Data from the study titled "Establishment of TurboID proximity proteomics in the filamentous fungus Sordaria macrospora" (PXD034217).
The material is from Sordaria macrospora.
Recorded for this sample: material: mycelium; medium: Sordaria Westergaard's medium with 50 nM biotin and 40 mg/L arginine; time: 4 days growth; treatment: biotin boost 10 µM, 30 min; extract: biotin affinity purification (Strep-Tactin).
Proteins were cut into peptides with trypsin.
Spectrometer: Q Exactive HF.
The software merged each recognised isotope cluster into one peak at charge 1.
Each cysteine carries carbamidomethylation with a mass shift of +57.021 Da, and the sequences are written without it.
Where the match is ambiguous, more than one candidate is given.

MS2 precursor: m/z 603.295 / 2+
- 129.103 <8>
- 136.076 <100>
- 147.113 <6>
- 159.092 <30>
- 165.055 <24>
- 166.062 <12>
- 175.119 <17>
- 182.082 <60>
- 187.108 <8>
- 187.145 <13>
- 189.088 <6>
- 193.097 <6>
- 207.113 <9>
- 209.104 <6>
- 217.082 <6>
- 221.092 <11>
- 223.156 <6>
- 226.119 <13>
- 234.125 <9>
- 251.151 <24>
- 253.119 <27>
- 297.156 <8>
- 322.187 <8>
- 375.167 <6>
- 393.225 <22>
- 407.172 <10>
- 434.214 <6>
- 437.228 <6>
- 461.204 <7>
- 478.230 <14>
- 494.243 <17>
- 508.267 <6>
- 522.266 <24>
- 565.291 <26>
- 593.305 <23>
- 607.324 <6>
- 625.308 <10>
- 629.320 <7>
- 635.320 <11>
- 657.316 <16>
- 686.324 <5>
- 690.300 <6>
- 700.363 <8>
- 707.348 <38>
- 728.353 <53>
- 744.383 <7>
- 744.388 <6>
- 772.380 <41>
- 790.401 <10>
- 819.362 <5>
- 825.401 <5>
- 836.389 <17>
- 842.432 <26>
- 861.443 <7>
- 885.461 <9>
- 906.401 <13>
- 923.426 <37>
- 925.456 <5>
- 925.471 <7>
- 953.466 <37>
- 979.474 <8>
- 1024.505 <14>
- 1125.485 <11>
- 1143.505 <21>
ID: YGWLHAPQAY
Match confidence: very high
Mods: none
Theoretical neutral mass: 1204.5665 Da
Bonds covered: 8 of 9
From protein: 1,4-alpha-glucan-branching enzyme (SMACR_04163, A0A8S8ZS78)
Protein positions: 597-606
Organism: Sordaria macrospora
Neutral mass: 1204.575 Da
Termini: one end was not made by the enzyme
Peak annotations: imm Y = 136.08; y1 = 182.08; b6 = 728.35; b8 = 953.47; imm W = 159.09; y2 = 253.12; b5 = 657.32; b9 = 1024.51; y4 = 478.23; b2 = 221.09; b3 = 407.17; LHA internal = 322.19; a6 = 700.36; APQ internal = 297.16; a5 = 629.32; a8 = 925.47; y4-NH3 = 461.20; WLHA internal = 508.27; HAPQ internal = 434.21; WLH internal = 437.23; a2 = 193.10; y6 = 686.32; b7 = 825.40